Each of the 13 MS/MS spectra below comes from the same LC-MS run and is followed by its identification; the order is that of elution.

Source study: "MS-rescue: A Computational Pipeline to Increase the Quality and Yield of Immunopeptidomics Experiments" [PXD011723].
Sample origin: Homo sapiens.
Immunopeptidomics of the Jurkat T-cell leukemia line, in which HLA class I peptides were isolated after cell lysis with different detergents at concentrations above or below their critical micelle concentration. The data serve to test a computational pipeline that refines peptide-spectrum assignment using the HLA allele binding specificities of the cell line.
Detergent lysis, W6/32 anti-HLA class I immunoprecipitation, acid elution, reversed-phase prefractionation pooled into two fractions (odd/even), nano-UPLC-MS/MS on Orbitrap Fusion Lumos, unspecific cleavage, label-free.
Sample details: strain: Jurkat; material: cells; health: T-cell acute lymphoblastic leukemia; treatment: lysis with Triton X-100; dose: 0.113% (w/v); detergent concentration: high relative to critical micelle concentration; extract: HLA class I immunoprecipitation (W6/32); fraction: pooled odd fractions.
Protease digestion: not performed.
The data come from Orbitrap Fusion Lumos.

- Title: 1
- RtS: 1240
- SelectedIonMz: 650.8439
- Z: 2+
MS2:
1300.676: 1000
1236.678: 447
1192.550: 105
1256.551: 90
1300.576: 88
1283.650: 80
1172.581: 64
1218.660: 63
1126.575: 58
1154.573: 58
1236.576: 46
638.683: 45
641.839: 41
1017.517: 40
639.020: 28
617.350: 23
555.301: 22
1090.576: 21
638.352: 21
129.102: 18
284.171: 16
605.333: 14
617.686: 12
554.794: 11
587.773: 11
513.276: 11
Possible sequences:
1. KM(ox)RNLETQHK [high, 90%]
Elemental formula: C53H93N19O17S | Mass error: +1.1 ppm | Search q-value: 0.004 | Order not fixed by the main ion series: M2-E6, T7-Q8
Peak identities: y(1)-H2O = 129.10 | y(2) = 284.17 | y(4) = 513.28 | prec-H2O++ = 641.84 | b(8) = 1017.52 | b(9)-CH4SO = 1090.58 | a(9) = 1126.58 | b(9) = 1154.57 | y(9) = 1172.58 | prec = 1300.68

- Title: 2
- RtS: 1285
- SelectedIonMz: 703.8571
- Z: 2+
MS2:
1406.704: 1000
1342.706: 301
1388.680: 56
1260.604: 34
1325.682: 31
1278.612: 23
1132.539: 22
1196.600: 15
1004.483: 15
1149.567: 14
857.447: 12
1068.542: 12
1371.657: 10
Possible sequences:
1. KQRDSEIM(ox)QQK [high, 90%]
Elemental formula: C56H99N19O21S | Mass error: +0.9 ppm | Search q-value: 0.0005 | Order not fixed by the main ion series: Q2-I7
Peak identities: b(7) = 857.45 | b(8) = 1004.48 | b(9)-CH4SO = 1068.54 | b(9) = 1132.54 | b(10)-CH4SO = 1196.60 | b(10) = 1260.60 | y(10) = 1278.61 | prec = 1406.70

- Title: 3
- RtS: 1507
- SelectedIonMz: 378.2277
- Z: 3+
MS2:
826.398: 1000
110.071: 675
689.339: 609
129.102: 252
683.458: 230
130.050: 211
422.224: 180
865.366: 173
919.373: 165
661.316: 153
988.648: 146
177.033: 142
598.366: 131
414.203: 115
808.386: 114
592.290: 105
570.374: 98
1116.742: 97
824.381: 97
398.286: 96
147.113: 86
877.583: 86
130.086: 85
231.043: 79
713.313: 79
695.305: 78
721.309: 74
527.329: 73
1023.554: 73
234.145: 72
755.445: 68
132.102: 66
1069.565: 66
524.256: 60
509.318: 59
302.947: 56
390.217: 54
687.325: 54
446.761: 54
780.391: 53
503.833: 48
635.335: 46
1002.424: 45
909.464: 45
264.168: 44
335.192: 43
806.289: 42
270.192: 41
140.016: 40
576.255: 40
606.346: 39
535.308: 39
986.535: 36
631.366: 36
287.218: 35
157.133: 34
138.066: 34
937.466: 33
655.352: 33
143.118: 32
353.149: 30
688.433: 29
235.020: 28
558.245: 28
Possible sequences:
1. RLKEAISTSK [high, 90%]
Elemental formula: C48H89N15O16 | Mass error: +0.1 ppm | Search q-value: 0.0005 | Order not fixed by the main ion series: R1-L2
Peak identities: y(1)-H2O = 129.10 | y(1)-NH3 = 130.09 | y(1) = 147.11 | y(2) = 234.15 | b(4)++ = 264.17 | b(2) = 270.19 | y(3) = 335.19 | b(3) = 398.29 | y(4) = 422.22 | b(4)-H2O = 509.32 | b(4) = 527.33 | y(5) = 535.31 | a(5) = 570.37 | b(5) = 598.37 | y(6) = 606.35

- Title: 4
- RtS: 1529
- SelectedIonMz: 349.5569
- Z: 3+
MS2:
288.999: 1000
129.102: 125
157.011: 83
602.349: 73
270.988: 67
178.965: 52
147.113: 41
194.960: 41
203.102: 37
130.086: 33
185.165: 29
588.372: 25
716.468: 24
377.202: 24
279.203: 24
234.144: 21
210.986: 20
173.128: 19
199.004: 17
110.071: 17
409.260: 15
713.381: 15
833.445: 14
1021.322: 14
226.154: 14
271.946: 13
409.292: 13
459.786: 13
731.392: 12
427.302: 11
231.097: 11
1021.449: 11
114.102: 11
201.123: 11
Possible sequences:
1. KTTKLQLSK [high, 90%]
Elemental formula: C46H87N13O14 | Mass error: -0.6 ppm | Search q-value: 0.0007 | Order not fixed by the main ion series: L5-L7
Peak identities: y(1)-H2O = 129.10 | y(1)-NH3 = 130.09 | y(1) = 147.11 | y(2) = 234.14 | y(7)++ = 409.26 | y(8)++ = 459.79 | y(5) = 588.37 | y(6) = 716.47

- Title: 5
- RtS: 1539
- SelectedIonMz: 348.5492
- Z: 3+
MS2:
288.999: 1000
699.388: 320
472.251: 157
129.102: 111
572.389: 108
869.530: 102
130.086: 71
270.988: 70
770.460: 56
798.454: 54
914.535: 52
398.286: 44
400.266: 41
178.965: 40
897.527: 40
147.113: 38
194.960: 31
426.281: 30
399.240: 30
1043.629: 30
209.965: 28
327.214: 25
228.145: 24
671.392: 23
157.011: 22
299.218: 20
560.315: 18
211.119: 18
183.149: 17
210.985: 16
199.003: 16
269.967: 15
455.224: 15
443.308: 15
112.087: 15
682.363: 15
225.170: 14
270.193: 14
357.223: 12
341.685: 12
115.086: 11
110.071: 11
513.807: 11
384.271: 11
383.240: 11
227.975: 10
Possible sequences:
1. RISDARVVK [very high, 99%]
Elemental formula: C44H82N16O13 | Mass error: +1.0 ppm | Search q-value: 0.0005 | Order not fixed by the main ion series: R1-I2, A5-R6
Peak identities: R-NH3 immonium = 112.09 | y(1)-H2O = 129.10 | y(1)-NH3 = 130.09 | y(1) = 147.11 | b(2) = 270.19 | internal ARV = 327.21 | b(6)-NH3++ = 341.69 | b(3) = 357.22 | internal ARVV = 426.28 | b(4)-NH3 = 455.22 | b(4) = 472.25 | y(5) = 572.39 | a(6) = 671.39 | b(6)-NH3 = 682.36 | b(6) = 699.39 | a(7) = 770.46 | b(7) = 798.45 | y(8)-H2O = 869.53 | b(8) = 897.53 | prec = 1043.63

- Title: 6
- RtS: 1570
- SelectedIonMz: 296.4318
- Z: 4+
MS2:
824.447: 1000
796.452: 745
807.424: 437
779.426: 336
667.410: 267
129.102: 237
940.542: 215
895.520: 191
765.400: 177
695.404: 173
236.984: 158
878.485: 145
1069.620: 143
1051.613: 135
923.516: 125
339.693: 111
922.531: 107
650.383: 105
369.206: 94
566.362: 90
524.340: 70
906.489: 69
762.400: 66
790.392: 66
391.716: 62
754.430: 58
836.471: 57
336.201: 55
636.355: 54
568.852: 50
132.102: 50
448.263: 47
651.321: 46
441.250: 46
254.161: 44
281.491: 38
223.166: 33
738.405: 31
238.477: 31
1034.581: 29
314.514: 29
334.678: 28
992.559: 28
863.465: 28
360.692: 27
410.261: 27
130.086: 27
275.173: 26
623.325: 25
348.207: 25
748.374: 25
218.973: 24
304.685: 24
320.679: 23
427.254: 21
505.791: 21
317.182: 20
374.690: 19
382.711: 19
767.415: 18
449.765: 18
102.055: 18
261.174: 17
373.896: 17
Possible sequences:
1. RPRREEVKL [very high, 99%]
Elemental formula: C50H91N19O14 | Mass error: -1.0 ppm | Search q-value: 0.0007 | Order not fixed by the main ion series: R1-P2
Peak identities: E immonium = 102.06 | y(1) = 132.10 | b(2) = 254.16 | b(4)-NH3++ = 275.17 | b(5)-NH3++ = 339.69 | b(5)++ = 348.21 | b(3) = 410.26 | b(4) = 566.36 | a(5) = 667.41 | b(5) = 695.40 | internal PRREEV = 767.42 | a(6) = 796.45 | b(6)-NH3 = 807.42 | b(6) = 824.45 | a(7) = 895.52 | b(7)-NH3 = 906.49 | b(7) = 923.52 | b(8)-NH3 = 1034.58 | b(8) = 1051.61

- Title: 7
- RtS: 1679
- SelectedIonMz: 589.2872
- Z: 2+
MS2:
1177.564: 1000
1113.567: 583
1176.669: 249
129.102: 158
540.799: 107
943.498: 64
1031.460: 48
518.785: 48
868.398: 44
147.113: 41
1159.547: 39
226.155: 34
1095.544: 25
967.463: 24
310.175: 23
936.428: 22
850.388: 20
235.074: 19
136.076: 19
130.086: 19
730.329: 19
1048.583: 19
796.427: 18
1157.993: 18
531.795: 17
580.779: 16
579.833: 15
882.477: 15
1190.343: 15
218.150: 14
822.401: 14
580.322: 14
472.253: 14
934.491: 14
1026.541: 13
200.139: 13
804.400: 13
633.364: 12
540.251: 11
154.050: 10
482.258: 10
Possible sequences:
1. SM(ox)FQRTTYK [high, 90%]
Elemental formula: C51H80N14O16S | Mass error: +0.1 ppm | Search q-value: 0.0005 | Order not fixed by the main ion series: S1-M2, Q4-T7
Peak identities: y(1)-H2O = 129.10 | y(1)-NH3 = 130.09 | Y immonium = 136.08 | y(1) = 147.11 | b(2) = 235.07 | y(2) = 310.18 | y(7)++ = 472.25 | prec-NH3++ = 580.78 | y(6) = 796.43 | b(7)-CH4SO = 804.40 | b(7)-H2O = 850.39 | b(7) = 868.40 | y(7) = 943.50 | b(8)-CH4SO = 967.46 | y(8)-CH4SO = 1026.54 | b(8) = 1031.46 | prec = 1177.56

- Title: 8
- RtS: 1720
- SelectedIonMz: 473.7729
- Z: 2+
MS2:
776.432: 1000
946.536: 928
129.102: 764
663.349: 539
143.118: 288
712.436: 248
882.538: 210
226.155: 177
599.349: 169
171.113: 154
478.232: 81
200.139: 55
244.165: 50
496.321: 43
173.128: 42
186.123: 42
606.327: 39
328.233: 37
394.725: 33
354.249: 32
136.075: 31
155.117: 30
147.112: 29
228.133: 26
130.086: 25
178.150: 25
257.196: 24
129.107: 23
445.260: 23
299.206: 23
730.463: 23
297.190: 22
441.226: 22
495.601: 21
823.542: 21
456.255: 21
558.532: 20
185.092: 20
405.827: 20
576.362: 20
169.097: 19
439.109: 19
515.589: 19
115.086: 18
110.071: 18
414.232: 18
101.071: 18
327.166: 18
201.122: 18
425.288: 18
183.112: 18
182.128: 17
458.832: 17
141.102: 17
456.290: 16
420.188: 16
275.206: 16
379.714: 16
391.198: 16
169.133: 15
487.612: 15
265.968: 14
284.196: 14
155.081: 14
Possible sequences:
1. GILGKSM(ox)PK [very high, 99%]
Elemental formula: C41H75N11O12S | Mass error: -0.5 ppm | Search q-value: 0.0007 | Order not fixed by the main ion series: none
Peak identities: y(1)-H2O = 129.10 | y(1)-NH3 = 130.09 | a(2) = 143.12 | y(1) = 147.11 | b(2) = 171.11 | internal GK = 186.12 | b(5)-H2O++ = 226.16 | y(2) = 244.17 | b(3) = 284.20 | internal LGK = 299.21 | y(7)-H2O++ = 379.71 | y(3) = 391.20 | y(4)-CH4SO = 414.23 | internal GKSM(ox) = 420.19 | y(8)++ = 445.26 | y(4) = 478.23 | y(6)-CH4SO = 599.35 | y(5) = 606.33 | y(6) = 663.35 | y(7)-CH4SO = 712.44 | y(7) = 776.43 | prec = 946.54

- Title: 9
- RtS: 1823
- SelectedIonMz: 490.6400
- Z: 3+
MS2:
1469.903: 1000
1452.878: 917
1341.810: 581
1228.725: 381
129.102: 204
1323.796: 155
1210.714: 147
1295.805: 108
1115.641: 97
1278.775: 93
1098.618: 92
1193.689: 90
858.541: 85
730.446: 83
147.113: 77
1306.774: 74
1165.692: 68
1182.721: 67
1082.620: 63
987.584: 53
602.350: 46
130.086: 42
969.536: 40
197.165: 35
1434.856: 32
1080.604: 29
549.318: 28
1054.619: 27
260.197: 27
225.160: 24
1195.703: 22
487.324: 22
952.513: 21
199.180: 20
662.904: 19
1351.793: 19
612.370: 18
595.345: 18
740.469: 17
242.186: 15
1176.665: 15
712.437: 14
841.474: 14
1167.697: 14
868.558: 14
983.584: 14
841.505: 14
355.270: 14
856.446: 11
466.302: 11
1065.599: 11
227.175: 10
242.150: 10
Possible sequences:
1. KLIQEKKDNLLK [very high, 99%]
Elemental formula: C66H120N18O19 | Mass error: +0.3 ppm | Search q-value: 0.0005 | Order not fixed by the main ion series: none
Peak identities: y(1)-H2O = 129.10 | y(1)-NH3 = 130.09 | y(1) = 147.11 | internal LI-CO = 199.18 | b(2)-NH3 = 225.16 | internal LI = 227.18 | internal IQ = 242.15 | b(2) = 242.19 | y(2) = 260.20 | b(3) = 355.27 | b(4)-NH3 = 466.30 | y(4) = 487.32 | b(9)++ = 549.32 | b(5)-NH3 = 595.35 | y(5) = 602.35 | b(5) = 612.37 | y(6)-H2O = 712.44 | y(6) = 730.45 | b(6) = 740.47 | y(7) = 858.54 | b(7) = 868.56 | b(8) = 983.58 | y(8) = 987.58 | b(9)-NH3 = 1080.60 | y(9)-NH3 = 1098.62 | y(9) = 1115.64 | a(10) = 1182.72 | b(10)-NH3 = 1193.69 | b(10) = 1210.71 | y(10) = 1228.73 | a(11) = 1295.81 | b(11)-NH3 = 1306.77 | b(11) = 1323.80 | y(11) = 1341.81 | prec = 1469.90

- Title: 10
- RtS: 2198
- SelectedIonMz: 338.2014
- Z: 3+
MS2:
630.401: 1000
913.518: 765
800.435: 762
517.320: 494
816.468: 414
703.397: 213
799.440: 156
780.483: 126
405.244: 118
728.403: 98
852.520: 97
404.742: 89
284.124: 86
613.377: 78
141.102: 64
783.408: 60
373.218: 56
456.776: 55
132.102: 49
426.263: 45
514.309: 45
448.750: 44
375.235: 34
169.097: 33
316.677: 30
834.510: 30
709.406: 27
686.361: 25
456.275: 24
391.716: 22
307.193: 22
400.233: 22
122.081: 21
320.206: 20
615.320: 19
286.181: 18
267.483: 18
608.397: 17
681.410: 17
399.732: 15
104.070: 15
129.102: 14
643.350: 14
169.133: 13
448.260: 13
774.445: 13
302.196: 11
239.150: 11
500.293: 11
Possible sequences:
1. VPADVRSRL [very high, 99%]
Elemental formula: C43H77N15O13 | Mass error: -0.2 ppm | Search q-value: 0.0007 | Order not fixed by the main ion series: V5-R6, S7-R8
Peak identities: y(1) = 132.10 | internal PA-CO = 141.10 | internal PA = 169.10 | a(2) = 169.13 | internal PAD = 284.12 | y(5)-NH3++ = 307.19 | y(6)++ = 373.22 | y(3) = 375.24 | y(7)-H2O++ = 399.73 | y(8)-H2O++ = 448.26 | y(8)-NH3++ = 448.75 | y(4)-NH3 = 514.31 | y(5)-NH3 = 613.38 | y(5) = 630.40 | y(6)-NH3 = 728.40 | y(7)-NH3 = 799.44 | y(7) = 816.47 | y(8) = 913.52

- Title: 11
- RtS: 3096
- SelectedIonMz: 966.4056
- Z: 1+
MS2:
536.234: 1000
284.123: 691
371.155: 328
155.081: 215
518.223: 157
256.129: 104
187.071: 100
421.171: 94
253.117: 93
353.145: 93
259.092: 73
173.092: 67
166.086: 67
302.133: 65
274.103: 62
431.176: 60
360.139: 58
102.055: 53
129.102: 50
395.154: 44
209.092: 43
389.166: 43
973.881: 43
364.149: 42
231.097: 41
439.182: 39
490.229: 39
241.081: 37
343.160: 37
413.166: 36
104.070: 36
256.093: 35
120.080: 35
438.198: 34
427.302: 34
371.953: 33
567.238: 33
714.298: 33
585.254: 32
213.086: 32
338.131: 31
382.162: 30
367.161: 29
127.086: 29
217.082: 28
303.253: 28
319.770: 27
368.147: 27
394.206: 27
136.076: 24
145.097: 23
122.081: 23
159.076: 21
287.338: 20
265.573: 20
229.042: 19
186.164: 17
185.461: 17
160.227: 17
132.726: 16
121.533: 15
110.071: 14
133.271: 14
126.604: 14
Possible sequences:
1. ATEEPGESF [very high, 99%]
Elemental formula: C41H59N9O18 | Mass error: +0.5 ppm | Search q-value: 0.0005 | Order not fixed by the main ion series: A1-T2
Peak identities: E immonium = 102.06 | F immonium = 120.08 | a(2) = 145.10 | y(1) = 166.09 | b(2) = 173.09 | y(2) = 253.12 | internal GES-H2O = 256.09 | internal GES = 274.10 | internal EPG = 284.12 | b(3) = 302.13 | internal TEE = 360.14 | y(3)-H2O = 364.15 | internal PGES = 371.16 | y(3) = 382.16 | b(4)-H2O = 413.17 | y(4)-H2O = 421.17 | b(4) = 431.18 | y(4) = 439.18 | y(5)-H2O = 518.22 | y(5) = 536.23 | b(6)-H2O = 567.24 | b(6) = 585.25 | b(7) = 714.30

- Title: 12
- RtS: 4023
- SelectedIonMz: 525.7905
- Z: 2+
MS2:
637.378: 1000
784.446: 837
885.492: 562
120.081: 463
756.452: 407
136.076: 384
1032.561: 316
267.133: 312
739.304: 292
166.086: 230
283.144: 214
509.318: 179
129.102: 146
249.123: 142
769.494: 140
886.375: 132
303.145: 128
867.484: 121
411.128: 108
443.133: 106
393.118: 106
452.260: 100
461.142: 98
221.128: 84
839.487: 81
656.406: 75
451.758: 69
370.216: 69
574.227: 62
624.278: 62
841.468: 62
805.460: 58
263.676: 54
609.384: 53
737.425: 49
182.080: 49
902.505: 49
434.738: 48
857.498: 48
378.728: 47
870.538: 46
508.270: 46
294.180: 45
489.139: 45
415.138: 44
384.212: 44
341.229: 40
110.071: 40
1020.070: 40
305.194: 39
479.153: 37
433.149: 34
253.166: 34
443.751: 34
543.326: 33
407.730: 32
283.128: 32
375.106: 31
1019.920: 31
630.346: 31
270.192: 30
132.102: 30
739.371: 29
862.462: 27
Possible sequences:
1. LRAPAQFTF [very high, 99%]
Elemental formula: C50H75N13O12 | Mass error: +0.6 ppm | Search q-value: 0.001 | Order not fixed by the main ion series: L1-R2, P4-A5
Peak identities: F immonium = 120.08 | y(1) = 166.09 | y(2)-H2O = 249.12 | b(2)-NH3 = 253.17 | y(2) = 267.13 | b(2) = 270.19 | b(3) = 341.23 | b(7)-NH3++ = 384.21 | b(8)-NH3++ = 434.74 | b(5) = 509.32 | a(6) = 609.38 | b(6) = 637.38 | a(7) = 756.45 | b(7) = 784.45 | a(8) = 857.50 | b(8)-H2O = 867.48 | b(8) = 885.49

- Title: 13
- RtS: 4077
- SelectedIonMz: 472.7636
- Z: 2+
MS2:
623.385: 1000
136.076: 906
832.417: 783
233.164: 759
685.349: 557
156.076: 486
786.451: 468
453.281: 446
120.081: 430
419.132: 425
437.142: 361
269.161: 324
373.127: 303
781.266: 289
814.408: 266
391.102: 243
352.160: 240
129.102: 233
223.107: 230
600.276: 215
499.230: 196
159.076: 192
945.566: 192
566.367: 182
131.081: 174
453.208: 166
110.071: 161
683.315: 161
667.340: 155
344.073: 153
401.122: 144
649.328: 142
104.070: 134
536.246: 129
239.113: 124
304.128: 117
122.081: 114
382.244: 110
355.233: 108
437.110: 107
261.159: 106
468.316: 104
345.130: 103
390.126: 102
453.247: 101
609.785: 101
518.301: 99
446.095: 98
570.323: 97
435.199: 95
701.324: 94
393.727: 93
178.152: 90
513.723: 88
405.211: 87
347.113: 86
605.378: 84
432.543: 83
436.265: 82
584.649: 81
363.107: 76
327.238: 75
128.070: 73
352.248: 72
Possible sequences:
1. ASYGLALLH [very high, 99%]
Elemental formula: C44H69N11O12 | Mass error: -0.1 ppm | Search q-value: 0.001 | Order not fixed by the main ion series: A1-S2
Peak identities: H immonium = 110.07 | a(2) = 131.08 | Y immonium = 136.08 | y(1) = 156.08 | b(2) = 159.08 | y(2) = 269.16 | b(3)-H2O = 304.13 | internal GLAL = 355.23 | y(3) = 382.24 | y(7)++ = 393.73 | internal YGLA = 405.21 | y(4) = 453.28 | y(5) = 566.37 | y(6) = 623.39 | y(7) = 786.45